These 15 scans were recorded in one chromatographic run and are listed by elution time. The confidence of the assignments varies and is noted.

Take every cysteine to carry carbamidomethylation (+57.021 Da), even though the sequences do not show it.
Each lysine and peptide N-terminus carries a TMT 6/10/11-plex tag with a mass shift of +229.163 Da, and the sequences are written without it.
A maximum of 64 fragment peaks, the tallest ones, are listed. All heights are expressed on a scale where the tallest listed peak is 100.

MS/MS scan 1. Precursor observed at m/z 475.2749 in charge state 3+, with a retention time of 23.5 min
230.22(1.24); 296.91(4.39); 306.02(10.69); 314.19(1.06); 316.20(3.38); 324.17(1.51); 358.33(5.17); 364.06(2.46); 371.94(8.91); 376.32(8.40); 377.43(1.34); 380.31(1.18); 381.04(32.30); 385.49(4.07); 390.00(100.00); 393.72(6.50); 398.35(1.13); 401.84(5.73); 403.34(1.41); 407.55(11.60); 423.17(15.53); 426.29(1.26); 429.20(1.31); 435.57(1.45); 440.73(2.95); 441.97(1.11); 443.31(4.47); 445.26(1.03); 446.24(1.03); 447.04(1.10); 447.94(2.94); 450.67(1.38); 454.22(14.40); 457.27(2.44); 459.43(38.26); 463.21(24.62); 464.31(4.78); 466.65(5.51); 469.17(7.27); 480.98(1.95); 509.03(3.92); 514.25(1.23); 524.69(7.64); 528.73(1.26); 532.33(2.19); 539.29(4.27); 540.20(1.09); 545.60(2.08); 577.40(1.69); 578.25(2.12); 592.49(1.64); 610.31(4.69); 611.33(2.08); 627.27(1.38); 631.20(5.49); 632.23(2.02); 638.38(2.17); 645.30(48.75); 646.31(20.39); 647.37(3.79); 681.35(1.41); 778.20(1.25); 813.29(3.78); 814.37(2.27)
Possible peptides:
- QSSLPAM(ox)SK picked at isotope +1 (0.99)
Bonds covered: 6 of 8 | Residues whose order the peaks leave open: Q1-S3
Identified fragments:
390.00  y5++
645.30  b4+
463.21  y2+
646.31  b4+ isotope
407.55  b6++
306.02  y3++
371.94  b5++
376.32  y1+
464.31  y2+ isotope
610.31  y3+
813.29  b6+
814.37  b6+ isotope
532.33  b3+
611.33  y3+ isotope
377.43  y1+ isotope

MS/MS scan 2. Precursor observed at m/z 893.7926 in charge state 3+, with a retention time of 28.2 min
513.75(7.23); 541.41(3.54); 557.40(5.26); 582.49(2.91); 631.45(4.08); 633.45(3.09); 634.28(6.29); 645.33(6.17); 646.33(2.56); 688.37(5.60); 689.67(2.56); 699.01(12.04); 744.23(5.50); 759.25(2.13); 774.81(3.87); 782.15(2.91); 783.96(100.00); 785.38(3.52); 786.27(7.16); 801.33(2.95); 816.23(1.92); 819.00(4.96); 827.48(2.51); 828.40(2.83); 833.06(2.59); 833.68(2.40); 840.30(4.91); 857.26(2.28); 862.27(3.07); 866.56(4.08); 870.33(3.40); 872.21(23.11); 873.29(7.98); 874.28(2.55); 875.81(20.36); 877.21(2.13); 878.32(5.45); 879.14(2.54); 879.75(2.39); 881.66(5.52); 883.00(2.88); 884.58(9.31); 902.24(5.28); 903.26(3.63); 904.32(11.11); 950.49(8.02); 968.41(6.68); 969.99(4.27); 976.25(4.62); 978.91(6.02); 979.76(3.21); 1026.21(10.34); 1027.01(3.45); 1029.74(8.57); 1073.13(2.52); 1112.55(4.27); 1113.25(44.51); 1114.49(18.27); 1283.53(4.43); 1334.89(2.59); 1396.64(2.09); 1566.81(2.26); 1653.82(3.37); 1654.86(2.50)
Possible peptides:
- GETGAVGAP(ox)GAP(ox)GP(ox)P(ox)GSP(ox)GPAGPTGK (0.60)
- GETGAVGAP(ox)GAP(ox)GP(ox)P(ox)GSPGP(ox)AGPTGK (0.10)
Identified fragments, taking the likeliest candidate:
783.96  y15++ or b16++
1113.25  y10+ or b11+
872.21  b8+
699.01  y13++ or b14++
904.32  y18++
1026.21  y9+
873.29  b8+ isotope
688.37  y5+
744.23  b6+
801.33  b7+
759.25  y6+

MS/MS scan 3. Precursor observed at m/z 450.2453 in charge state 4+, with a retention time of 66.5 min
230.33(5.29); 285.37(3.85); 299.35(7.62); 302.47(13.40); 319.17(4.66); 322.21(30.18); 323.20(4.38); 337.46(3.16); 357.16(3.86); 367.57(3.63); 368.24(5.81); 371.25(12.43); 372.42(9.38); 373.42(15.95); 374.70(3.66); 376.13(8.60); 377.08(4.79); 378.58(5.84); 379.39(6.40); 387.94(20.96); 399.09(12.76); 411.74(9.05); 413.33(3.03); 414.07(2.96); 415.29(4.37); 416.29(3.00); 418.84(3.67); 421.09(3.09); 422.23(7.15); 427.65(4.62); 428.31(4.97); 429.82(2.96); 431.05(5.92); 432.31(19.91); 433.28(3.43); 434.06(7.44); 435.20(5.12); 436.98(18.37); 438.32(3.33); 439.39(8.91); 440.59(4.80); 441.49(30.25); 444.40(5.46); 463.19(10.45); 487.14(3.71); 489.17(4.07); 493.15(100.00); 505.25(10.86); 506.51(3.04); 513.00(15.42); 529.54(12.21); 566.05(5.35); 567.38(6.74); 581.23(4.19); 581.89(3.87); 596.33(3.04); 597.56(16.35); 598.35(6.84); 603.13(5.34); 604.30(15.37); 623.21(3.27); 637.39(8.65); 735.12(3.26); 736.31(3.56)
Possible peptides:
- QFVHLAVHAEN(deam)FR (0.95)
Bonds covered: 8 of 12 | Residues whose order the peaks leave open: Q1-F2, L5-A6, E10-N11, F12-R13
Identified fragments:
493.15  b11+++
322.21  y2+
387.94  y6++ or b8+++
436.98  y3+ or y7++
513.00  b7++
604.30  b3+
399.09  y10+++
371.25  b4++
529.54  y9++
505.25  b2+
463.19  b6++
411.74  b9+++
637.39  y5+

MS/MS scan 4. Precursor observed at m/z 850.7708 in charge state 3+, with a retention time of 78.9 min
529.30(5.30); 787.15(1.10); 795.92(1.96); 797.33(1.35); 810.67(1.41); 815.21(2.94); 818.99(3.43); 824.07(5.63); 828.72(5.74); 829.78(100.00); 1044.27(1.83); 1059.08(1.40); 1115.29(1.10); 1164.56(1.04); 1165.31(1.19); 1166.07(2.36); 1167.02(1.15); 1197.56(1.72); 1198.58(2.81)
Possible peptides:
- GLVTVKPCYNYCSN(deam)IM(ox)R (0.30)
Identified fragments: no assignments

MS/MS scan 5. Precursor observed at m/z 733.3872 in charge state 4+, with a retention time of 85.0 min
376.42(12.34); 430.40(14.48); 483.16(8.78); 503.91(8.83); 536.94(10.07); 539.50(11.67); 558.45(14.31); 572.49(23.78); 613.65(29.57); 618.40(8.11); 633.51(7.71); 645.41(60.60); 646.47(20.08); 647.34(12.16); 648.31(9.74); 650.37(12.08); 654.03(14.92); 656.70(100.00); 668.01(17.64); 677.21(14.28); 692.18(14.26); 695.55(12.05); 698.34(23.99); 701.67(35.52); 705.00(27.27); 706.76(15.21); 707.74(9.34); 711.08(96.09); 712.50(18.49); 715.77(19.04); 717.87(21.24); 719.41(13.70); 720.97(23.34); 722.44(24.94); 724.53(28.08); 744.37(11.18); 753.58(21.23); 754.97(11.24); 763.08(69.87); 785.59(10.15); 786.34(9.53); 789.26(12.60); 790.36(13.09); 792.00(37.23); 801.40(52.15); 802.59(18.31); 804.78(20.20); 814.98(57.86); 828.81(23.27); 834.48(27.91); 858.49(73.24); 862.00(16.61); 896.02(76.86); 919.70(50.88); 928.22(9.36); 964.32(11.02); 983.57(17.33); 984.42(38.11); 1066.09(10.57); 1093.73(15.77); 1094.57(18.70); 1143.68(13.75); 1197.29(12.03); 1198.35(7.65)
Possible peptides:
- HIIEN(deam)AKQDVDDEYGVSQALAR (0.90)
- HIIENAKQ(deam)DVDDEYGVSQALAR (0.05)
Bonds covered: 13 of 21 | Residues whose order the peaks leave open: H1-E4, N5-K7, Q8-D9, V10-D11, A21-R22
Identified fragments, taking the likeliest candidate:
656.70  b13+++
711.08  b14+++
896.02  b20+++
858.49  b19+++
763.08  b16+++
645.41  y6+
801.40  y8+
919.70  b12++ or b21+++
984.42  b13++
792.00  b17+++
722.44  b4+
646.47  y6+ isotope
802.59  y8+ isotope
862.00  b11++
1093.73  y10+
430.40  y4+
558.45  y5+
1143.68  b16++
754.97  b9++
744.37  y7+
633.51  b7++

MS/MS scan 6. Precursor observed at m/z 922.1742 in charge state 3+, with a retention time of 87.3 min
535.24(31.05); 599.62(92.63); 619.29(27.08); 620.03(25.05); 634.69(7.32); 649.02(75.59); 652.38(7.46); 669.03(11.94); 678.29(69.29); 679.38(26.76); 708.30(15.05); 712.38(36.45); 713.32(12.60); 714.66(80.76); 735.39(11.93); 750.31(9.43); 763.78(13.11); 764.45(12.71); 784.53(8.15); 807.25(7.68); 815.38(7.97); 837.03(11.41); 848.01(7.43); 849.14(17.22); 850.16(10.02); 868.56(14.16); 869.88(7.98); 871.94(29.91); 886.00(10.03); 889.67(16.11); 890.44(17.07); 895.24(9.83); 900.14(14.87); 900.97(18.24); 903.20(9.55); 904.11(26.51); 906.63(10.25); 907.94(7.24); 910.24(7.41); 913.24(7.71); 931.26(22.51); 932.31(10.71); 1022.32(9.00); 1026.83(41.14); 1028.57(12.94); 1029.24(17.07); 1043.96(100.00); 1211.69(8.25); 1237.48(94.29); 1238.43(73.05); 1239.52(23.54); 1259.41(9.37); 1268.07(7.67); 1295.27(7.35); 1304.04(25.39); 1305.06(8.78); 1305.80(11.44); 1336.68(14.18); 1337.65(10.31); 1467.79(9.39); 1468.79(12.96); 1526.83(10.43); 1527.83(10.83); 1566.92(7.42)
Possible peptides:
- GLYDGPVHEVMVPAKPGSGAPAR picked at isotope +1 (0.99)
Bonds covered: 11 of 22 | Residues whose order the peaks leave open: G1-D4, P6-V7, H8-E9, P13-A14, P16-P21
Identified fragments:
1043.96  y19++
1237.48  y11+
599.62  b9++
714.66  b11++
649.02  b10++
1238.43  y11+ isotope
678.29  b4+
1026.83  b15++
712.38  y8+
619.29  y11++
679.38  b4+ isotope
931.26  b7+
1336.68  y12+
763.78  b12++
713.32  y8+ isotope
669.03  y12++
735.39  b5+
1527.83  b12+ isotope
932.31  b7+ isotope
1526.83  b12+
1337.65  y12+ isotope
1467.79  y13+
1259.41  b21++
913.24  b7-H2O+
848.01  b14++
1566.92  y14+
1295.27  b22++
907.94  y16-H2O++

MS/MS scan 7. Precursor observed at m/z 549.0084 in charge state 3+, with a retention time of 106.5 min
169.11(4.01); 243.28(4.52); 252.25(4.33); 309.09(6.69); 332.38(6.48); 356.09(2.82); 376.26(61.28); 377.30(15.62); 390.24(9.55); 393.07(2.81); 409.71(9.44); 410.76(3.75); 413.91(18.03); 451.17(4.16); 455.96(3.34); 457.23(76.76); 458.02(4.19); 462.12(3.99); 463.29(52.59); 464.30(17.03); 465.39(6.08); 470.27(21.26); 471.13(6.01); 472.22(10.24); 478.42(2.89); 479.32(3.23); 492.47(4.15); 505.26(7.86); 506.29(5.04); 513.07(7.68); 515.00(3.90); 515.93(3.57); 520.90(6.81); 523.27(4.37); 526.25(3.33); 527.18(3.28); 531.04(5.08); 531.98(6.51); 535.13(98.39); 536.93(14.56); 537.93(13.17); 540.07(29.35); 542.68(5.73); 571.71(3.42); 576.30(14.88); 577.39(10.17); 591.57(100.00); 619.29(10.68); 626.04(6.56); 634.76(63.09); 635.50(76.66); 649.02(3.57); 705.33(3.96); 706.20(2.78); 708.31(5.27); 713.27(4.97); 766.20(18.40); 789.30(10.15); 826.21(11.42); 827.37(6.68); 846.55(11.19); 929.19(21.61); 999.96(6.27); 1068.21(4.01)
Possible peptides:
- QNQLILEISK picked at isotope +1 (0.99)
Bonds covered: 6 of 9 | Residues whose order the peaks leave open: Q1-N2, Q3-I5
Identified fragments:
591.57  b8++
535.13  b7++
457.23  y6-H2O++
634.76  b9++
376.26  y1+
463.29  y2+
470.27  b6++
413.91  b5++
464.30  y2+ isotope
377.30  y1+ isotope
576.30  y3+
472.22  b2+
409.71  y5++
705.33  y4+

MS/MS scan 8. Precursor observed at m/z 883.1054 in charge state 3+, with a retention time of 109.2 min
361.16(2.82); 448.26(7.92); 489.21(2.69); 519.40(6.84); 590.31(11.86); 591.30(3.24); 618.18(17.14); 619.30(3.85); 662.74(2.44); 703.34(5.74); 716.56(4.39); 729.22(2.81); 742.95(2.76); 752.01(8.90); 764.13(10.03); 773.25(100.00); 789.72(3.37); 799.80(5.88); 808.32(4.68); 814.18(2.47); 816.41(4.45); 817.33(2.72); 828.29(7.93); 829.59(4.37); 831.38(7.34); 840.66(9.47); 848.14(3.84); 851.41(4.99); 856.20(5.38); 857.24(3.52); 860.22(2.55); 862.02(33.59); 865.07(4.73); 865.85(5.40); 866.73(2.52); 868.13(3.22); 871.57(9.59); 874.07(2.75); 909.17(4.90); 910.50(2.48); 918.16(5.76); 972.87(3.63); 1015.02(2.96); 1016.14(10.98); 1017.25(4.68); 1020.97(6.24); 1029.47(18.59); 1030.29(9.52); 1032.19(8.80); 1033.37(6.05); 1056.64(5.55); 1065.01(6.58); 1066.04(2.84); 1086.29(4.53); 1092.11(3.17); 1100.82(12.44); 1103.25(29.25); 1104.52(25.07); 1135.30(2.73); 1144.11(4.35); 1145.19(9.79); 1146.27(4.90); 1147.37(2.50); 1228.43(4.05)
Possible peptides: unknown

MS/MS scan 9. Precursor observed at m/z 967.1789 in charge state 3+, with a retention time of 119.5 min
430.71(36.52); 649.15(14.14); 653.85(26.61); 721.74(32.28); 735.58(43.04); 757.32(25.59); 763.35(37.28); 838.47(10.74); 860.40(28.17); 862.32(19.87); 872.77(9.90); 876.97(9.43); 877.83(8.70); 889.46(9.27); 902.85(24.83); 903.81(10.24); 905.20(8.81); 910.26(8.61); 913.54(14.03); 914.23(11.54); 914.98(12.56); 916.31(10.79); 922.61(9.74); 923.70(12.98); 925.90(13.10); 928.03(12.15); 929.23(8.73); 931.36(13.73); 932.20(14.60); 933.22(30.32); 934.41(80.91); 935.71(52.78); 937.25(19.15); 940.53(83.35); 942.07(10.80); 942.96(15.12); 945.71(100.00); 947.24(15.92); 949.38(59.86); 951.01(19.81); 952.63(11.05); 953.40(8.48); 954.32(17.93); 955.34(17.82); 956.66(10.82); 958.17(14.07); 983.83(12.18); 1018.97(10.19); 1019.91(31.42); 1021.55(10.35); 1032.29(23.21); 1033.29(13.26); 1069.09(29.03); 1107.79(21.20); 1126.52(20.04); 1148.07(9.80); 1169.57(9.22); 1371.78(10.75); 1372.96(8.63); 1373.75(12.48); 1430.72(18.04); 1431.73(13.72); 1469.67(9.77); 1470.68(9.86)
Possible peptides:
- GTKN(deam)GQFNYPWDVAVNSEGK (0.95)
Bonds covered: 11 of 19 | Residues whose order the peaks leave open: G1-N4, G5-Q6, F7-N8, P10-W11, E18-K20
Identified fragments:
934.41  b12++
735.58  b9++
763.35  y5+
430.71  b4++
1019.91  b14++
933.22  y7+
1069.09  b15++ or y17-H2O++
860.40  b4+
653.85  b8++
1032.29  y8+
862.32  y6+
1430.72  y11+
649.15  y4+
1431.73  y11+ isotope
1033.29  y8+ isotope
983.83  b13++
928.03  y14++
916.31  y7-NH3+
1470.68  b9+ isotope
1469.67  b9+
876.97  b11++
889.46  a5+
1169.57  b17++

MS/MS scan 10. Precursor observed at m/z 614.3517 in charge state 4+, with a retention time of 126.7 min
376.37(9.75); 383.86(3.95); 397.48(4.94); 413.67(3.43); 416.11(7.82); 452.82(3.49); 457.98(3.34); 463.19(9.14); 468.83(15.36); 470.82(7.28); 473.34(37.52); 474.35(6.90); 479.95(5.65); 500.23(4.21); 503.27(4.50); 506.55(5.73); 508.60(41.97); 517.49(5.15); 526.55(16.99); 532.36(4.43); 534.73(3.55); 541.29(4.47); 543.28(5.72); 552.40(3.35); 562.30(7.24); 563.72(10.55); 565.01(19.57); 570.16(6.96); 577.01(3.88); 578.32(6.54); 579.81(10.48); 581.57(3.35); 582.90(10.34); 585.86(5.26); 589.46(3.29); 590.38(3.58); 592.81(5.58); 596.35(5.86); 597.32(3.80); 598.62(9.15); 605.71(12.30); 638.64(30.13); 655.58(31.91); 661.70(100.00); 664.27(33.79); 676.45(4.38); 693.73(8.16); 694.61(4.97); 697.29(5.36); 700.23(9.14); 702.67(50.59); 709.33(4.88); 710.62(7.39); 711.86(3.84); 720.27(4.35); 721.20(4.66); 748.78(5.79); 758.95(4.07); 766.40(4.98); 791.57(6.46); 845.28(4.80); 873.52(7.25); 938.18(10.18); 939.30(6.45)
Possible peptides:
- AFNFGN(deam)GLQM(ox)LGQKPK (0.95)
Bonds covered: 9 of 15 | Residues whose order the peaks leave open: A1-N3, N6-L8, G12-K14
Identified fragments:
702.67  y8++
508.60  y5++
473.34  y2+
664.27  b10++
638.64  y7++
565.01  y6++
526.55  b8++
468.83  y8+++
563.72  y11+++
582.90  y12+++
376.37  y1+
562.30  b3+
474.35  y2+ isotope
766.40  b5+
709.33  b4+

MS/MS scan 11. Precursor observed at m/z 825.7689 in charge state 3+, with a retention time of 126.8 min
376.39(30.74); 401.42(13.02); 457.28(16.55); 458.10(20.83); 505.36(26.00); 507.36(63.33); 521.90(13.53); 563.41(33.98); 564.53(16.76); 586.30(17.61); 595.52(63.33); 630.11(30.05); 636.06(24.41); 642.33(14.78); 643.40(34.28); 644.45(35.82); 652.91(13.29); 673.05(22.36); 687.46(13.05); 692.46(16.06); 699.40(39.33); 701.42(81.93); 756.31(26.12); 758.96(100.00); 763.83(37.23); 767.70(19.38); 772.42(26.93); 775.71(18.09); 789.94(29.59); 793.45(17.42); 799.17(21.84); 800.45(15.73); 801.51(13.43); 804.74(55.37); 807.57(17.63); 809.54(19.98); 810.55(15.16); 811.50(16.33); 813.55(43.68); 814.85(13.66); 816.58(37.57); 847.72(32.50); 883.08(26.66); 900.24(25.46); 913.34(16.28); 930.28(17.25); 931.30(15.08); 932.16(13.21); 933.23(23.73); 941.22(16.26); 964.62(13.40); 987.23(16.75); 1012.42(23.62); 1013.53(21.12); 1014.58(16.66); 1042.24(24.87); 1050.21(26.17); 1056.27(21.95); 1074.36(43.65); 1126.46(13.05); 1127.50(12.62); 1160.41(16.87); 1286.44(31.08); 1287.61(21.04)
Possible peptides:
- VWQLGSSSPN(deam)FTLEGHEK (0.98)
Bonds covered: 12 of 17 | Residues whose order the peaks leave open: V1-Q3, L13-E14
Identified fragments:
758.96  b12-H2O++
701.42  y10++
595.52  y8++
813.55  b5+
1074.36  y17++ or b8+
699.40  y4+
643.40  b3+
1286.44  b10+
376.39  y1+
756.31  b4+
505.36  y2+
1287.61  b10+ isotope
767.70  b12++
586.30  b9++
642.33  y3+
521.90  y7++
652.91  y9++

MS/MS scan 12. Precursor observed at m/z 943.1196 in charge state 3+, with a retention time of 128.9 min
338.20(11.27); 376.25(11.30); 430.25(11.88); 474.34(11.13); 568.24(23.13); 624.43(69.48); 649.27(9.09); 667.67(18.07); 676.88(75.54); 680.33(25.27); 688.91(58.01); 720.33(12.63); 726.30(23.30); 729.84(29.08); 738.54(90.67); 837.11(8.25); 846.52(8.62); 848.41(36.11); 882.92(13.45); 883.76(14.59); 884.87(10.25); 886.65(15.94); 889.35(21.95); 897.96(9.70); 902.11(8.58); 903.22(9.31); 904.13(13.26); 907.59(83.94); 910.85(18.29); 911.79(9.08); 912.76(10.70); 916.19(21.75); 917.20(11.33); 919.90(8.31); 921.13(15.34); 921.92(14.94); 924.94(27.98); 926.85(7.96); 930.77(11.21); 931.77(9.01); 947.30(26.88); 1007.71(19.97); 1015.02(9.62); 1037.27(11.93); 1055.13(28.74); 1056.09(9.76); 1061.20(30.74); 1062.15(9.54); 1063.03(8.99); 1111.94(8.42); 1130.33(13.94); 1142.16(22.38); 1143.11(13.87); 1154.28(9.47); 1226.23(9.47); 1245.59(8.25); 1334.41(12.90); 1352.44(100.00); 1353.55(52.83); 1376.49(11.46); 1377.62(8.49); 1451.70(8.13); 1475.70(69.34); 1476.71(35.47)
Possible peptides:
- SATCAQVNWEVPLSN(deam)GTDVTEYR (0.85)
Bonds covered: 11 of 22 | Residues whose order the peaks leave open: S1-A5, P12-L13, N15-V19, T20-E21, Y22-R23
Identified fragments:
1352.44  y12+
738.54  b11++
676.88  y12++
624.43  b9++
1475.70  b11+
688.91  b10++
1353.55  y12+ isotope
848.41  b6+
1476.71  b11+ isotope
1061.20  b8+
947.30  b7+
726.30  y13++
568.24  y4+
1142.16  y10+
886.65  b14++
883.76  y15++
1130.33  b19++
1143.11  y10+ isotope
720.33  b5+
1037.27  y9-H2O+
1376.49  b10+
338.20  y2+
1062.15  b8+ isotope
649.27  b4+ or y5-H2O+
1377.62  b10+ isotope
1245.59  b21++
1451.70  y13+

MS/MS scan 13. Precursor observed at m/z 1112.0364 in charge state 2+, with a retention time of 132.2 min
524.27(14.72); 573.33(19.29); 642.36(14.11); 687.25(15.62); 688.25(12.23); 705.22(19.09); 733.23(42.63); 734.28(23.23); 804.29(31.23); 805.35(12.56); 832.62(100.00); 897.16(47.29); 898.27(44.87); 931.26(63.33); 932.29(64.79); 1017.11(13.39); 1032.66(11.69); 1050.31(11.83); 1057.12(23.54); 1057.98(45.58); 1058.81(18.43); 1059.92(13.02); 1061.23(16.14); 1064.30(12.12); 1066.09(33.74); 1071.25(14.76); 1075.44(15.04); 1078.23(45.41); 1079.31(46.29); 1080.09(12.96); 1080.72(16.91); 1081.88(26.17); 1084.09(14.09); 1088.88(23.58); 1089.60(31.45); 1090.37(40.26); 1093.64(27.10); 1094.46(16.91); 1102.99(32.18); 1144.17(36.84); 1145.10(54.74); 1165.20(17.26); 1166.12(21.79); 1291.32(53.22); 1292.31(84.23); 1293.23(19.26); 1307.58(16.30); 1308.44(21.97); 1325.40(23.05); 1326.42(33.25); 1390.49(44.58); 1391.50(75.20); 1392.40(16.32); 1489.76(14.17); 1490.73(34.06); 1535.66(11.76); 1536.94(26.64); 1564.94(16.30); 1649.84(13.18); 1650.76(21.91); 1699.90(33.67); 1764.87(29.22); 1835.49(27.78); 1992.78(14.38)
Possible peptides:
- GTANCVVFSCPLYSFDR picked at isotope +1 (0.99)
Bonds covered: 9 of 16 | Residues whose order the peaks leave open: G1-N4, P11-L12, S14-R17
Identified fragments:
931.26  b7+
1291.32  y10+
897.16  y7+
1078.23  b8+
1390.49  y11+
733.23  b5+
1144.17  y9+
804.29  a6+
1057.12  y8+
734.28  b5+ isotope
1325.40  b10+
1308.44  b10-NH3+
573.33  b4+
705.22  a5+
1165.20  b9+
1061.23  b8-NH3+
687.25  y5+
524.27  y4+
1050.31  a8+
1535.66  b12+

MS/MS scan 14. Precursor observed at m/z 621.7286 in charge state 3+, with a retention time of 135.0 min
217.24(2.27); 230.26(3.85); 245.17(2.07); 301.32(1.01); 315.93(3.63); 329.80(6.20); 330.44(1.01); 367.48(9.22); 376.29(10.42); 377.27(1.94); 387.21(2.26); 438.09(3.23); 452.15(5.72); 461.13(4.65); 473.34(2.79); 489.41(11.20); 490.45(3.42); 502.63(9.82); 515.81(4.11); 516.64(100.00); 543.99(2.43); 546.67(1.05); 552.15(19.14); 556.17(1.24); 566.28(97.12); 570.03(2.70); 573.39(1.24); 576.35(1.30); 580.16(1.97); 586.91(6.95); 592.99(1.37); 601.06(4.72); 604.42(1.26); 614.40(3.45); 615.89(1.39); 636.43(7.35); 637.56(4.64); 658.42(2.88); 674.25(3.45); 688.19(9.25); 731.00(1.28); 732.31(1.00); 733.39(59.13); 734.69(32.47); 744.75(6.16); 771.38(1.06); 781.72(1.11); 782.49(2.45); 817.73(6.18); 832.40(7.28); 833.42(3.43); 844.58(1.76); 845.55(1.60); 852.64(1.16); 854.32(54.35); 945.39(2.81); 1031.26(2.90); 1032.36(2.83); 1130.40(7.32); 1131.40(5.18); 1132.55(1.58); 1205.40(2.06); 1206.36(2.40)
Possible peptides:
- AKPFEVPFLK (0.99)
Bonds covered: 6 of 9 | Peptide ends: one end was not made by the enzyme | Residues whose order the peaks leave open: A1-K2, P3-E5
Identified fragments:
516.64  b5++
566.28  b6++
733.39  y4+
489.41  y2+
376.29  y1+
688.19  b8++
367.48  y4++
636.43  y3+
832.40  y5+
329.80  b2++
614.40  b7++
833.42  y5+ isotope
490.45  y2+ isotope
658.42  b2+
245.17  y2++
377.27  y1+ isotope

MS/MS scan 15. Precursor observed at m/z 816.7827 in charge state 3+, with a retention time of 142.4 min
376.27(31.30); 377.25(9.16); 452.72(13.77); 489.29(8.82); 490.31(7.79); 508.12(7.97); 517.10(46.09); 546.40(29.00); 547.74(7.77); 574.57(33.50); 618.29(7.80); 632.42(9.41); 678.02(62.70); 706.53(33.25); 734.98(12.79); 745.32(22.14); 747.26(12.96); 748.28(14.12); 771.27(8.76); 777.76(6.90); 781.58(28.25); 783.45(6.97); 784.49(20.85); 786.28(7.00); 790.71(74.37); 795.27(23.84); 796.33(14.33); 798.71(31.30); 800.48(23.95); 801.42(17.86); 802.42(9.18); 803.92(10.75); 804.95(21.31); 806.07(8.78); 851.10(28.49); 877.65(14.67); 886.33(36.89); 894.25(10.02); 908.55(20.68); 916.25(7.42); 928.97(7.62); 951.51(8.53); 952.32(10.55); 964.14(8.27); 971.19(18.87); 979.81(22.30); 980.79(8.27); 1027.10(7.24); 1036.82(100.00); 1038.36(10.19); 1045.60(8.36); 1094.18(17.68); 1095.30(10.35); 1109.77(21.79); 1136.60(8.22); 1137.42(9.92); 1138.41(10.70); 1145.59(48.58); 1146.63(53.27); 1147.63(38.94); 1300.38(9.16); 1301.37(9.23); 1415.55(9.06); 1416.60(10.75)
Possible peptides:
- FLQEFYQ(deam)DDELGKK (0.45)
- FLQEFYQDDELGKK picked at isotope +1 (0.40)
Identified fragments, taking the likeliest candidate:
1036.82  y13++
790.71  y3+
517.10  y5++
574.57  y6++
376.27  y1+
979.81  y12++
971.19  y12-H2O++
747.26  b4+
1416.60  b9+
618.29  b3+
916.25  y11++
777.76  y9++

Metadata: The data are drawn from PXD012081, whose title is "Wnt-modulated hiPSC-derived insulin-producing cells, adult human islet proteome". Material from Homo sapiens was analysed. Conditions of this sample: run type: fraction series; material: hiPSC-derived pancreatic endocrine cells and adult pancreatic islets (mixed in TMT pool); extract: basic pH reversed-phase peptide fraction. Protease for the digest: trypsin. Spectra were acquired by CID fragmentation; the instrument was Orbitrap Fusion. MS2 resolution: low (0.5 m/z tolerance).